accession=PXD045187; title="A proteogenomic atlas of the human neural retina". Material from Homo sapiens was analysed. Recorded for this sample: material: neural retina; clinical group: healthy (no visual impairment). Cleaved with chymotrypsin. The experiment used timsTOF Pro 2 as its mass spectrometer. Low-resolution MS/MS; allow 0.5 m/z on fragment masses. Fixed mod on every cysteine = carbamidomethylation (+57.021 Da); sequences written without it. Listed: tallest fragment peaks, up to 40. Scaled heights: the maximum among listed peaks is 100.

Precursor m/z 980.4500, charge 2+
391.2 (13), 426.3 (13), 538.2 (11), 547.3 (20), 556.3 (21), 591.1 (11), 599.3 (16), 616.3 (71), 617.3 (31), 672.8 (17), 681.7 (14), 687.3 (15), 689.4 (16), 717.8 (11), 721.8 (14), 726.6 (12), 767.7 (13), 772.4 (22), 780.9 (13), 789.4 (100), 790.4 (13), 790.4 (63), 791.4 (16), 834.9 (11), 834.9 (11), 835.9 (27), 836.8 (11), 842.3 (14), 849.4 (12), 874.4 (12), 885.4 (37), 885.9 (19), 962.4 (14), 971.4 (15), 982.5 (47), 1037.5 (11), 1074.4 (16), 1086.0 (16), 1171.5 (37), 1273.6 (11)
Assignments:
391.2  y(4)
616.3  y(6)
687.3  y(7)
1074.4  y(11)
1171.5  y(12)
547.3  b(5)
789.4  b(7)
1273.6  b(12)
599.3  y(6)-NH3
772.4  b(7)-NH3
971.4  precursor-H2O++
617.3  y(6) 13C
790.4  b(7) 13C
What it could be:
- FIQSANQPSDGQAPQVTGD (probable, 90%)
Formula: C82H126N24O32
Calculated mass: 1958.8970 Da
Error: -5.9 ppm
Share of listed intensity explained: 44%
Backbone bonds with an ion: 6 of 18
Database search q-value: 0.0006
Stretches of unproven order: F1-A5, N6-Q7, S9-Q12, P14-Q15, V16-D19